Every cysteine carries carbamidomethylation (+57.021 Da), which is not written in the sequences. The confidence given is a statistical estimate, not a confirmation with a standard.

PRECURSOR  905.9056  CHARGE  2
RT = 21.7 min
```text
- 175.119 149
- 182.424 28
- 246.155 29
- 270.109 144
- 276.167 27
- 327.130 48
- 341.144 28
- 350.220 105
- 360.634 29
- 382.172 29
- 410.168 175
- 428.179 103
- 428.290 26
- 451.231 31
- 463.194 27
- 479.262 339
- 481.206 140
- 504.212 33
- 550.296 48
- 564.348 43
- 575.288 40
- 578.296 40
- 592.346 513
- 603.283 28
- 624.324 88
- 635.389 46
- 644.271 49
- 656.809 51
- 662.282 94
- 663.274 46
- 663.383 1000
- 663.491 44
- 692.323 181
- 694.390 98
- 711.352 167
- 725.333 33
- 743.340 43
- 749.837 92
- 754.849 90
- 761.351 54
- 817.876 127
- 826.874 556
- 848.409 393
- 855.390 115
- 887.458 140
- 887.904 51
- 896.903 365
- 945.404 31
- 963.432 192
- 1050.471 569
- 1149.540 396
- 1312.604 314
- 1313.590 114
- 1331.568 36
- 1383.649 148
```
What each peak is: y1+ +R (175.119); y2+ +A (246.155); y6+ (624.324); y7+ +S (711.352); y8+ +H (848.409); y9+ +D (963.432); y10+ +S (1050.471); y11+ +V (1149.540); y12+ +Y (1312.604); y12++ (656.809); y13+ +A (1383.649); y13++ (692.323); y14++ +D (749.837); y16++ +PG (826.874); y17++ +G (855.390); b5+ (428.179); b7+ +AY (662.282); b8+ +V (761.351); b14+ (1331.568); y16-H2O++ (817.876); b5-H2O+ (410.168); b6-H2O+ (481.206); b7-H2O+ (644.271); b8-H2O+ (743.340); b10-H2O+ (945.404); prec-H2O++ (896.903); PGD internal (270.109); GPGD internal (327.130); PGDA internal (341.144); PGDAY internal (504.212)
What it could be:
1. TGPGDAYVSDHSGSPHAR | secure
Precursor error: -3.5 ppm
Share of listed intensity explained: 62%
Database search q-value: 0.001
Protein match: Succinate dehydrogenase hydrophobic membrane anchor subunit (sdhD, A0ABX6EGN9)
Location: 12-29
Measured neutral mass: 1809.797 Da

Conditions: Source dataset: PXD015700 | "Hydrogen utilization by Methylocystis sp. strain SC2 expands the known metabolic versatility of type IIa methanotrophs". Organism of origin: Methylocystis hydrogenophila. Recorded for this sample: strain: SC2; material: cells. Digestion: trypsin. Spectrometer: Q Exactive.